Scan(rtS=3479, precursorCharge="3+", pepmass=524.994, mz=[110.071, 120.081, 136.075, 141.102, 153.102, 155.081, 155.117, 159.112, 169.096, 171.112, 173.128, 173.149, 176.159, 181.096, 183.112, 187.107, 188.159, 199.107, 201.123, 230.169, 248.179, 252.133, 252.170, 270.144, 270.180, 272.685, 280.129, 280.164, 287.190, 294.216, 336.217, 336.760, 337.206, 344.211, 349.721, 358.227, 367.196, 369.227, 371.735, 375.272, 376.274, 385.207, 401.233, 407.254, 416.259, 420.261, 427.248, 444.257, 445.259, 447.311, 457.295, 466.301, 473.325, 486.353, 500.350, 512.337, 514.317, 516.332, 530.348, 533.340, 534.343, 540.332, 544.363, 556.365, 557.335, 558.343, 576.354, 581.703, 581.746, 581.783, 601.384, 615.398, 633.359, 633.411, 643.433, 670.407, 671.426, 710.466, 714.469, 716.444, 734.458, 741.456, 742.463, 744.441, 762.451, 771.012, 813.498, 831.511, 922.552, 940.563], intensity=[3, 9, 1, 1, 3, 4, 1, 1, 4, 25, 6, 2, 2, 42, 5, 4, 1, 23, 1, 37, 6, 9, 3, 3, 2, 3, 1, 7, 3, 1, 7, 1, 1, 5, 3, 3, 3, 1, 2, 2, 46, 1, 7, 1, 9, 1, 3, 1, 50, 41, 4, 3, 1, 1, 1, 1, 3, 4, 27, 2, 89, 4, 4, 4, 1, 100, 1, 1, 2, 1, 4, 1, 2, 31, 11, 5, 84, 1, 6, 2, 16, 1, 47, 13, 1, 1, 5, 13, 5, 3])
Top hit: [TMT6plex]-GGTILAPTVSAK[TMT6plex] (0.99)
Modified residues: a TMT 6/10/11-plex tag on the N-terminus and a TMT 6/10/11-plex tag on K12; Molecular formula: C65[13C]8H127N15[15N]2O20; Calculated monoisotopic mass: 1571.9652 Da; Share of listed intensity explained: 85%; Bonds covered: 11 of 11; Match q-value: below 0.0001; From protein: Probable ATP-dependent RNA helicase DDX46 (Ddx46, Q569Z5); Location: 884-895; Taxon: Mus musculus; Measured neutral mass: 1571.960 Da; Order not shown by the fragments: none
Peak identities:
AP-CO internal	141.102
VS-CO internal	159.112
AP internal	169.096
PT-CO internal	171.112
TV-CO internal	173.128
PT-H2O internal	181.096
TV-H2O internal	183.112
VS internal	187.107
PT internal	199.107
TV internal	201.123
cleaved tag	230.169
APT-H2O internal	252.133
APT internal	270.144
b1	287.190
b2	344.211
y1	376.274
PTVS internal	385.207
y6-H2O++	407.254
y6++	416.259
b3-H2O	427.248
b3	445.259
y2	447.311
y3-H2O	516.332
a4	530.348
y3	534.343
b4-H2O	540.332
b4	558.343
y4-H2O	615.398
y4	633.411
a5	643.433
b5	671.426
a6	714.469
y5-H2O	716.444
y5	734.458
b6	742.463
y6-H2O	813.498
y6	831.511
b8-H2O	922.552
b8	940.563

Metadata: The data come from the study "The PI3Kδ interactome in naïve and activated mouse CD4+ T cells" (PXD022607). The sample was taken from Mus musculus. Conditions of this sample: material: CD4+ T cell blasts; extract: streptavidin affinity purification; mixed: p110δ-AviTag vs control pull-down, unstimulated vs TCR-stimulated. enzyme=trypsin. Peptides were fragmented with HCD and the spectra were recorded on Q Exactive Plus.